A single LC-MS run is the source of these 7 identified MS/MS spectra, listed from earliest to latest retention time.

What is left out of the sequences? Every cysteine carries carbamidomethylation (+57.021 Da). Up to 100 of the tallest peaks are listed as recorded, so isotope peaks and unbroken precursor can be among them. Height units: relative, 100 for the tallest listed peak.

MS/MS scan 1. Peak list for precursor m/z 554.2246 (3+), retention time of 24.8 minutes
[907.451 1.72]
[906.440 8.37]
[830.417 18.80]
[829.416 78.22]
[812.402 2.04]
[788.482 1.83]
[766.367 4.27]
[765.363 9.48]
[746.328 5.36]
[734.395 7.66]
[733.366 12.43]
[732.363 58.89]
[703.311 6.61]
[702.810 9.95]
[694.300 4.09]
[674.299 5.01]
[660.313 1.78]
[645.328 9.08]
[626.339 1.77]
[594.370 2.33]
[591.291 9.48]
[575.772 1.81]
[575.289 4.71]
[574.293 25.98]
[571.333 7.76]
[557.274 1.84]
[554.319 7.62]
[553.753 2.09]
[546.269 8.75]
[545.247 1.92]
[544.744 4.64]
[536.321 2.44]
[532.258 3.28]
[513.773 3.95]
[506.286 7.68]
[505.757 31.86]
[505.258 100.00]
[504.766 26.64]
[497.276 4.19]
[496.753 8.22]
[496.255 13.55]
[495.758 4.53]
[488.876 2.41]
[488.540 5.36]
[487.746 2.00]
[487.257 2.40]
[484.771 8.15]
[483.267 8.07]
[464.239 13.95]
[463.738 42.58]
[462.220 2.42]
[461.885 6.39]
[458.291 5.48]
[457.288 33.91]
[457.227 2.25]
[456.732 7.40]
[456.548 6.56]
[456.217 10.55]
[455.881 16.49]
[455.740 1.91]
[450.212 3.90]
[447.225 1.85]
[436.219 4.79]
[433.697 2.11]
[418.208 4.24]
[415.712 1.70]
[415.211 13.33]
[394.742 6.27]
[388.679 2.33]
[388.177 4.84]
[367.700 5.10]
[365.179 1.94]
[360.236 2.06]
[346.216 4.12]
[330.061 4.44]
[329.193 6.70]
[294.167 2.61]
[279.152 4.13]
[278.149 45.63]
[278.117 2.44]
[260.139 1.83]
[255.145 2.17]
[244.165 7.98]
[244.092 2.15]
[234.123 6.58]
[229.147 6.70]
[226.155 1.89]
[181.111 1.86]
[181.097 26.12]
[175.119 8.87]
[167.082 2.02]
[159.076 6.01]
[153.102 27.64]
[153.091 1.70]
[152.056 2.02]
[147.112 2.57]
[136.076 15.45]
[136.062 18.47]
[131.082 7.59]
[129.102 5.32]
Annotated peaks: 147.112 is y_1, 360.236 is y_3, 457.288 is y_4, 229.147 is y_4 2+, 571.333 is y_5, 734.395 is y_6, 367.700 is y_6 2+, 906.440 is y_8, 159.076 is b_2, 129.102 is y_1-H2O, 674.299 is y_12-H3PO4 2+, 702.810 is y_13-H3PO4 2+, 746.328 is y_14-H3PO4 2+, 131.082 is a_2, 136.076 is Y immonium, 458.291 is y_4 13C, 703.311 is y_13-H3PO4 2+ 13C, 907.451 is y_8 13C
Suggested sequence: ASGS(ph)ENEGDYNPGRK
ID confidence: 90%
Chemical formula: C63H98N21O30P
Species: Homo sapiens
Order not shown by the fragments: A1-S2, G3-E7, G8-D9, G13-R14

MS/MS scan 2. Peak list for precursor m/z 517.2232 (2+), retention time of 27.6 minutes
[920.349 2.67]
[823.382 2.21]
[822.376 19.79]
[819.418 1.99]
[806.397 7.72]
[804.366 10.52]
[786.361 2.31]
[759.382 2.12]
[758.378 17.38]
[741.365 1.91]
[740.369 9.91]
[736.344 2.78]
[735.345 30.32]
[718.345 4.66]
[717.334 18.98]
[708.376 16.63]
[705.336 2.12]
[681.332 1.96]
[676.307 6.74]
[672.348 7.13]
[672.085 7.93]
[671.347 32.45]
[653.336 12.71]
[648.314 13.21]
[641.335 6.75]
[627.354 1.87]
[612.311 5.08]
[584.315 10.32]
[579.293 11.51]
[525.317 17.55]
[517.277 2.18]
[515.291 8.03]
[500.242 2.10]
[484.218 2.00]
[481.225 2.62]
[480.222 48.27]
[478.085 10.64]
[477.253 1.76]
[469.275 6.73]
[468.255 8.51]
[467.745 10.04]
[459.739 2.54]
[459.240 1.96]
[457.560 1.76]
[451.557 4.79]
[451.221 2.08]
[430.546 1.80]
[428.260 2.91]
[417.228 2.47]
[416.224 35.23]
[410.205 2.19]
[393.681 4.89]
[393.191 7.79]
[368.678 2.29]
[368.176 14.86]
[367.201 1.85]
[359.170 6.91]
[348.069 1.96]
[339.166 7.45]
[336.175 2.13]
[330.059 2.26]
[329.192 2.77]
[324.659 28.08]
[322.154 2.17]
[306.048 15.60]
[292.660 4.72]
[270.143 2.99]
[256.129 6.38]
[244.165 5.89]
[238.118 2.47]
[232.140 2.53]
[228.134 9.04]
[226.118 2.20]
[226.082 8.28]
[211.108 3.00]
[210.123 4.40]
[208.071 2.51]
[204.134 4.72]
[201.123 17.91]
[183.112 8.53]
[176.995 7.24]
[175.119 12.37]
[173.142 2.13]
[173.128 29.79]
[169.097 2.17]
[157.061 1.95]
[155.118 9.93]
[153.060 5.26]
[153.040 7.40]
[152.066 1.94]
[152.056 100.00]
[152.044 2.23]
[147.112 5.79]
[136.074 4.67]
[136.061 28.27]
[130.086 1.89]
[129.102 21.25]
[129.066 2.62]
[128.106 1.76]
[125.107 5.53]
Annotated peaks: 175.119 is y_1, 322.154 is y_2, 393.191 is y_3, 480.222 is y_4, 579.293 is y_5, 920.349 is y_8, 201.123 is b_2, 329.192 is y_3-CH4SO, 416.224 is y_4-CH4SO, 515.291 is y_5-CH4SO, 648.314 is y_6-H3PO4, 324.659 is y_6-H3PO4 2+, 735.345 is y_7-H3PO4, 368.176 is y_7-H3PO4 2+, 822.376 is y_8-H3PO4, 183.112 is b_2-H2O, 270.143 is b_3-H2O, 173.128 is a_2, 368.678 is y_7-H3PO4 2+ 13C, 417.228 is y_4-CH4SO 13C, 481.225 is y_4 13C, 736.344 is y_7-H3PO4 13C, 823.382 is y_8-H3PO4 13C
Suggested sequence: LSSS(ph)VSAM(ox)R
ID confidence: 95%
Chemical formula: C37H69N12O18PS
Species: Homo sapiens
Order not shown by the fragments: S3-S4

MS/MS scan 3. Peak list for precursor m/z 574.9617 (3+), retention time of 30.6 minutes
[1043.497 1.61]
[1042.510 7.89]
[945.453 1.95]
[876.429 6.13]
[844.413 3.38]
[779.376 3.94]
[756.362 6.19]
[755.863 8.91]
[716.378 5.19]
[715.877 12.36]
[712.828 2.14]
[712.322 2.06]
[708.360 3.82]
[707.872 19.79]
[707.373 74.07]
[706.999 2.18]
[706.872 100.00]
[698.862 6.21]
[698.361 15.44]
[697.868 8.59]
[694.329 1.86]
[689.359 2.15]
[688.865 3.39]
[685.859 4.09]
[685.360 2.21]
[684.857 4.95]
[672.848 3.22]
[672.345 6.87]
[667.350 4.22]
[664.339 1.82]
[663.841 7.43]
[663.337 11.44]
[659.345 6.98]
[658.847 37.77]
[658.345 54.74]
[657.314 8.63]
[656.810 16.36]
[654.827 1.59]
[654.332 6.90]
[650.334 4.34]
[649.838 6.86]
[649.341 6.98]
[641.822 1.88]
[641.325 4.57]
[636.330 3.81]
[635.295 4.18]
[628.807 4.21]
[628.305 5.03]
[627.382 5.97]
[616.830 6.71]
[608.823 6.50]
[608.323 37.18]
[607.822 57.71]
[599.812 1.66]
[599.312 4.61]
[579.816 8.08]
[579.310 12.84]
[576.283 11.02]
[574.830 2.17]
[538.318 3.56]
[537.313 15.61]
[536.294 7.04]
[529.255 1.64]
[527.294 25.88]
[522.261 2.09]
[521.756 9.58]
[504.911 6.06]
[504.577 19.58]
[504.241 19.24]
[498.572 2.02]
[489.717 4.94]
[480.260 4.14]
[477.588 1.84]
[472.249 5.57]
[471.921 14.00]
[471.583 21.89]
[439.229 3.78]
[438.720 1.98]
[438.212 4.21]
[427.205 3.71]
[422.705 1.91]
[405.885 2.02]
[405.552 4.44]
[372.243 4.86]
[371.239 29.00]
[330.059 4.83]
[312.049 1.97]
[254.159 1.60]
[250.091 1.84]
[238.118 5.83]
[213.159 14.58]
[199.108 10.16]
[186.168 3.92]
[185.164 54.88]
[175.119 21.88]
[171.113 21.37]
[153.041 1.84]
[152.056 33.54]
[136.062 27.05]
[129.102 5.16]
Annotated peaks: 175.119 is y_1, 371.239 is y_3, 635.295 is y_5, 529.255 is y_8 2+, 628.305 is y_10 2+, 656.810 is y_11 2+, 755.863 is y_13 2+, 504.241 is y_13 3+, 213.159 is b_2, 537.313 is y_5-H3PO4, 480.260 is y_8-H3PO4 2+, 579.310 is y_10-H3PO4 2+, 607.822 is y_11-H3PO4 2+, 658.345 is y_12-H3PO4 2+, 706.872 is y_13-H3PO4 2+, 185.164 is a_2, 171.113 is int PT-CO, 199.108 is int PT, 186.168 is a_2 13C, 372.243 is y_3 13C, 504.577 is y_13 3+ 13C, 504.911 is y_13 3+ 13C2, 538.318 is y_5-H3PO4 13C, 579.816 is y_10-H3PO4 2+ 13C, 608.323 is y_11-H3PO4 2+ 13C, 608.823 is y_11-H3PO4 2+ 13C2, 628.807 is y_10 2+ 13C, 657.314 is y_11 2+ 13C, 658.847 is y_12-H3PO4 2+ 13C, 659.345 is y_12-H3PO4 2+ 13C2, 707.373 is y_13-H3PO4 2+ 13C, 707.872 is y_13-H3PO4 2+ 13C2, 756.362 is y_13 2+ 13C
Suggested sequence: LVPTGPTHREPS(ph)PVR
ID confidence: 99%
Chemical formula: C72H120N23O24P
Species: Homo sapiens
Order not shown by the fragments: L1-V2, P3-T4, P6-T7, H8-E10, P11-S12, P13-V14

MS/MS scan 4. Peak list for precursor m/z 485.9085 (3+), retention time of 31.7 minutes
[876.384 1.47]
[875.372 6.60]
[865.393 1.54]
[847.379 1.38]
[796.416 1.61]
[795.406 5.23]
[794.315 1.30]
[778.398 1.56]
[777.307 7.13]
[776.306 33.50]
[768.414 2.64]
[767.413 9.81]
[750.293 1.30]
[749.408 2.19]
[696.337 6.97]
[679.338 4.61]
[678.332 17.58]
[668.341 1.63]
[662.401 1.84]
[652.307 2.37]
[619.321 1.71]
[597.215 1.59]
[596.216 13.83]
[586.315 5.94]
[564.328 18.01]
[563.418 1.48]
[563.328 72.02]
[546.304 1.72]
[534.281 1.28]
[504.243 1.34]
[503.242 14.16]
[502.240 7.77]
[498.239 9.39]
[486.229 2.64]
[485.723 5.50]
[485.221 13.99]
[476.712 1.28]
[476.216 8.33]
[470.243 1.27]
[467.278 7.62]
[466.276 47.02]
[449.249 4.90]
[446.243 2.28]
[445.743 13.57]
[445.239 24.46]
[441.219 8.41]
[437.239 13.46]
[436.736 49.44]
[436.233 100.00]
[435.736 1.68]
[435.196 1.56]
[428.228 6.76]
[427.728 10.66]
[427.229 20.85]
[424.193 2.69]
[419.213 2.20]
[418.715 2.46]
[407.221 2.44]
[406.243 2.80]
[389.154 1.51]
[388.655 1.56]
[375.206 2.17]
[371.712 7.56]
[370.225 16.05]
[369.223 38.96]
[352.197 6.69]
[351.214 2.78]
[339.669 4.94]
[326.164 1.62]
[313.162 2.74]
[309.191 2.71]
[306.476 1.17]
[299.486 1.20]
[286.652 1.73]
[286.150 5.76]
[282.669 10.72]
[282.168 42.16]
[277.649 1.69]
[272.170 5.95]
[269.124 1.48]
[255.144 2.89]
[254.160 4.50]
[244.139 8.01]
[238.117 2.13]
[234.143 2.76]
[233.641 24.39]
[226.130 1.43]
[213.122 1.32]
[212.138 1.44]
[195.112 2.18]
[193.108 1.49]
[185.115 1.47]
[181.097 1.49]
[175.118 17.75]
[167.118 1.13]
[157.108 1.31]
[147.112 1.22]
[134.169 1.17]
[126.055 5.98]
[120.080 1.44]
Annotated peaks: 175.118 is y_1, 272.170 is y_2, 369.223 is y_3, 185.115 is y_3 2+, 466.276 is y_4, 233.641 is y_4 2+, 563.328 is y_5, 282.168 is y_5 2+, 662.401 is y_6, 244.139 is b_2, 596.216 is b_5, 794.315 is b_7, 157.108 is y_1-H2O, 254.160 is y_2-H2O, 255.144 is y_2-NH3, 351.214 is y_3-H2O, 352.197 is y_3-NH3, 449.249 is y_4-NH3, 546.304 is y_5-NH3, 226.130 is b_2-H2O, 313.162 is b_3-H3PO4, 441.219 is b_4-H3PO4, 498.239 is b_5-H3PO4, 696.337 is b_7-H3PO4, 776.306 is b_7-H2O, 388.655 is b_7-H2O 2+, 795.406 is b_8-H3PO4, 875.372 is b_8-H2O, 167.118 is int PP-CO, 195.112 is int PP, 234.143 is y_4 2+ 13C, 282.669 is y_5 2+ 13C, 370.225 is y_3 13C, 389.154 is b_7-H2O 2+ 13C, 467.278 is y_4 13C, 564.328 is y_5 13C, 597.215 is b_5 13C, 777.307 is b_7-H2O 13C, 796.416 is b_8-H3PO4 13C
Suggested sequence: RSS(ph)QGPTVPPPPR
ID confidence: 85%
Also possible: RS(ph)SQGPTVPPPPR, 10%
Same sequence; the site is what is uncertain.
Chemical formula: C59H99N20O21P
Species: Homo sapiens
Order not shown by the fragments: R1-S2, S3-G5, P6-T7

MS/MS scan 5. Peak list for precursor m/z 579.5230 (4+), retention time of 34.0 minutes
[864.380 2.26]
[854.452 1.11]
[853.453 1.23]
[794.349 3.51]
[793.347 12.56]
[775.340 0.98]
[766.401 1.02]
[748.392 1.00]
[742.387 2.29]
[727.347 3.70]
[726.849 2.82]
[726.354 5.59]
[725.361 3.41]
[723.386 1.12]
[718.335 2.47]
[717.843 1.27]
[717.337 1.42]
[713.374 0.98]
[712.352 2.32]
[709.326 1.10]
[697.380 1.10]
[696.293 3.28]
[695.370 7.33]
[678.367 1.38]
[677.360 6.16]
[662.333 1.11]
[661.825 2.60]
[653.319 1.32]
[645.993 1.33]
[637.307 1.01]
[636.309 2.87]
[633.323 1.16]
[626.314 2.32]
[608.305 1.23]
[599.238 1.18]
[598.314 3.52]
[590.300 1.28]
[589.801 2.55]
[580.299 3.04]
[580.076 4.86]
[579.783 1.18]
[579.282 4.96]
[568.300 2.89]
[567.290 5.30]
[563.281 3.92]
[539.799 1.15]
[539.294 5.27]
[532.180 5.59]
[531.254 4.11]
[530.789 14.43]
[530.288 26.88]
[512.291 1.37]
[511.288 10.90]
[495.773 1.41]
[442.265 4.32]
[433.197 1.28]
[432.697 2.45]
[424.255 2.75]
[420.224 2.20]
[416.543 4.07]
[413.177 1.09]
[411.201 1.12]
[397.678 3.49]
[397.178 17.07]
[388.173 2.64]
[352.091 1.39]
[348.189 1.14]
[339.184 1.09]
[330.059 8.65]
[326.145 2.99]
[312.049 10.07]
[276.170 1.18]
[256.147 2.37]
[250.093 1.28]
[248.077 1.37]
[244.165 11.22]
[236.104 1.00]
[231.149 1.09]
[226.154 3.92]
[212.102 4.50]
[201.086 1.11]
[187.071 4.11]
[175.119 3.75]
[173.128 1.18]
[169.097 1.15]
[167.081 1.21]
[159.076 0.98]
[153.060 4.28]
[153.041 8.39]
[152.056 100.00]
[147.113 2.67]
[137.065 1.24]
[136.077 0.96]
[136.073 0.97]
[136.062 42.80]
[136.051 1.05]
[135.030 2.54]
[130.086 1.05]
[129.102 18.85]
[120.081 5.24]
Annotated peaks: 147.113 is y_1, 244.165 is y_2, 442.265 is y_4, 696.293 is y_6, 793.347 is y_7, 397.178 is y_7 2+, 864.380 is y_8, 432.697 is y_8 2+, 276.170 is b_2, 420.224 is b_4, 567.290 is b_5, 725.361 is b_7, 853.453 is b_8, 589.801 is b_11 2+, 633.323 is b_12 2+, 661.825 is b_13 2+, 726.354 is b_14 2+, 129.102 is y_1-H2O, 130.086 is y_1-NH3, 226.154 is y_2-H2O, 424.255 is y_4-H2O, 511.288 is y_5-H3PO4, 256.147 is y_5-H3PO4 2+, 598.314 is y_6-H3PO4, 695.370 is y_7-H3PO4, 775.340 is y_7-H2O, 348.189 is y_7-H3PO4 2+, 388.173 is y_7-H2O 2+, 766.401 is y_8-H3PO4, 636.309 is b_6-H2O, 653.319 is b_13-NH3 2+, 717.337 is b_14-H2O 2+, 539.294 is a_5, 326.145 is int PNN, 352.091 is int PSS(ph), 413.177 is int PNNS, 599.238 is int PNNSGE, 120.081 is F immonium, 397.678 is y_7 2+ 13C, 433.197 is y_8 2+ 13C, 512.291 is y_5-H3PO4 13C, 590.300 is b_11 2+ 13C, 637.307 is b_6-H2O 13C, 662.333 is b_13 2+ 13C, 717.843 is b_14-H2O 2+ 13C, 794.349 is y_7 13C, 854.452 is b_8 13C
Suggested sequence: KFSGFSAKPNNSGEAPSS(ph)PTPK
ID confidence: 95%
Chemical formula: C98H152N27O36P
Species: Homo sapiens
Order not shown by the fragments: K1-F2, S3-G4, S6-A7, P9-N11, S17-S18, P19-T20

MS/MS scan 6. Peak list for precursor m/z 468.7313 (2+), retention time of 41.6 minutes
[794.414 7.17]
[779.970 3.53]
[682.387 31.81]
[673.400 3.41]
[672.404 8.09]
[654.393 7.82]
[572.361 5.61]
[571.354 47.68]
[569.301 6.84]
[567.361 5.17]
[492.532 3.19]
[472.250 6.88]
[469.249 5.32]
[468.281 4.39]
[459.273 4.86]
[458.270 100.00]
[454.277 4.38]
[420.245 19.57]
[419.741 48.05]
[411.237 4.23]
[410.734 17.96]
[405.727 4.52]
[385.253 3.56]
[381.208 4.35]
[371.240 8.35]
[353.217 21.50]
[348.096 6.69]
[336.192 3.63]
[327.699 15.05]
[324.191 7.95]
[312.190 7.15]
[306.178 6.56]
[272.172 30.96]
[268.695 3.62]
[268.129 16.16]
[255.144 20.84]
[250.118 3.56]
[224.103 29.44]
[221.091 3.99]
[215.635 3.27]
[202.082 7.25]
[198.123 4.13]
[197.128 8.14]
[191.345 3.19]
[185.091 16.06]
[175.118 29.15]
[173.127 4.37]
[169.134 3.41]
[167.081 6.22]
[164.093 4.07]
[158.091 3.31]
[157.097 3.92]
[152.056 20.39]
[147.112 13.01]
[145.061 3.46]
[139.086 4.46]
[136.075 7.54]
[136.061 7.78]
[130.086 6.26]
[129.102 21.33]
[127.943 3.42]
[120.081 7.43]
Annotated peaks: 175.118 is y_1, 272.172 is y_2, 371.240 is y_3, 458.270 is y_4, 571.354 is y_5, 672.404 is y_6, 158.091 is y_1-NH3, 255.144 is y_2-NH3, 654.393 is y_6-H2O, 327.699 is y_6-H2O 2+, 167.081 is b_2-H3PO4, 268.129 is b_3-H3PO4, 348.096 is b_3-H2O, 381.208 is b_4-H3PO4, 419.741 is prec-H3PO4 2+, 169.134 is int VP-CO, 197.128 is int VP, 312.190 is int PTL, 420.245 is prec-H3PO4 2+ 13C, 459.273 is y_4 13C, 572.361 is y_5 13C
Suggested sequence: S(ph)PTLSVPR
ID confidence: 95%
Chemical formula: C37H66N11O15P
Species: Homo sapiens
Order not shown by the fragments: S1-P2

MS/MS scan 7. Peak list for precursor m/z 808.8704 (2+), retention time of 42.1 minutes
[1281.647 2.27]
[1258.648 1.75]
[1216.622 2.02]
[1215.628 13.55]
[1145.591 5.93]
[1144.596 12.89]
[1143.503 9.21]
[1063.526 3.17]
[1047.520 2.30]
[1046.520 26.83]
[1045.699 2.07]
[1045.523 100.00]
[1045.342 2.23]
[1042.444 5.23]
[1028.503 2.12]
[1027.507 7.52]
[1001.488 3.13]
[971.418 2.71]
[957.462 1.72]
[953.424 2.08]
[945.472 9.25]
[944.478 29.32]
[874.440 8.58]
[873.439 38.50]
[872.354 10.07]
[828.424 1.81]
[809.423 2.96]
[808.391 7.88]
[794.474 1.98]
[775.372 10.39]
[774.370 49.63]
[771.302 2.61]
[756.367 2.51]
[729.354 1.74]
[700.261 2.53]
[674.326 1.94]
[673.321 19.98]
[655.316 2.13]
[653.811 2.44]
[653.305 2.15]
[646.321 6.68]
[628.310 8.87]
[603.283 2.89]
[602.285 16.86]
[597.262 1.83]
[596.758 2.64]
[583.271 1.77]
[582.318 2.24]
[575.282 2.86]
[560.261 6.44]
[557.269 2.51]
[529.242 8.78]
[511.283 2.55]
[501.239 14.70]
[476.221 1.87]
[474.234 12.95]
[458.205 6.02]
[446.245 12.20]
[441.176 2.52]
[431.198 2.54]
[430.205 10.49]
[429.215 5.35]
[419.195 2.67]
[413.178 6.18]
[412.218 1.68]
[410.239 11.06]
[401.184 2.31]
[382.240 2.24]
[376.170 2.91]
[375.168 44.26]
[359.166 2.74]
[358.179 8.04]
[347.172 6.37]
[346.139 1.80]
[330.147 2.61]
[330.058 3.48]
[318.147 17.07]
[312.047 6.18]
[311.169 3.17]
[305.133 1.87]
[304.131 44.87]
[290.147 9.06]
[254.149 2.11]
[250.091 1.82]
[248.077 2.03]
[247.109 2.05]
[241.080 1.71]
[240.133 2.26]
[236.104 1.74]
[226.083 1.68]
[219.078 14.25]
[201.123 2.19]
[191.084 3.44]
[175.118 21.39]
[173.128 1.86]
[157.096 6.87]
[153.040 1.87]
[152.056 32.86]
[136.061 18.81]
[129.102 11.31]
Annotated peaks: 175.118 is y_1, 290.147 is y_2, 700.261 is y_6, 771.302 is y_7, 872.354 is y_8, 971.418 is y_9, 1042.444 is y_10, 1143.503 is y_11, 157.096 is b_2, 304.131 is b_3, 375.168 is b_4, 474.234 is b_5, 575.282 is b_6, 646.321 is b_7, 359.166 is y_3-H3PO4, 430.205 is y_4-H3PO4, 501.239 is y_5-H3PO4, 602.285 is y_6-H3PO4, 673.321 is y_7-H3PO4, 774.370 is y_8-H3PO4, 873.439 is y_9-H3PO4, 944.478 is y_10-H3PO4, 1045.523 is y_11-H3PO4, 1144.596 is y_12-H3PO4, 1215.628 is y_13-H3PO4, 240.133 is b_3-CH4SO, 311.169 is b_4-CH4SO, 410.239 is b_5-CH4SO, 511.283 is b_6-CH4SO, 557.269 is b_6-H2O, 582.318 is b_7-CH4SO, 628.310 is b_7-H2O, 828.424 is b_9-H2O, 129.102 is a_2, 347.172 is a_4, 446.245 is a_5, 173.128 is int VT-CO, 191.084 is int M(ox)A-CO, 201.123 is int VT, 219.078 is int M(ox)A, 247.109 is int VM(ox), 318.147 is int VM(ox)A, 419.195 is int M(ox)AVT, 305.133 is b_3 13C, 376.170 is b_4 13C, 603.283 is y_6-H3PO4 13C, 674.326 is y_7-H3PO4 13C, 775.372 is y_8-H3PO4 13C, 874.440 is y_9-H3PO4 13C, 1046.520 is y_11-H3PO4 13C, 1047.520 is y_11-H3PO4 13C2, 1145.591 is y_12-H3PO4 13C, 1216.622 is y_13-H3PO4 13C
Suggested sequence: GVM(ox)AVTAVTATAAS(ph)DR
ID confidence: 99%
Chemical formula: C62H110N19O27PS
Species: Homo sapiens
Order not shown by the fragments: G1-V2, T11-S14

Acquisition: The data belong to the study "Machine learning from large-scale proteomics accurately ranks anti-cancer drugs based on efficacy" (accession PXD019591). The sample under study is from Homo sapiens. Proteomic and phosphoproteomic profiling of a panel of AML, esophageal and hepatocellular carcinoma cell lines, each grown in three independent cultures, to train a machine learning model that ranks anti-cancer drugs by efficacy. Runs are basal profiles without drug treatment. Experimental condition: material: cancer cell line. Peptides were produced with trypsin as the protease. Acquired on Q Exactive Plus with HCD.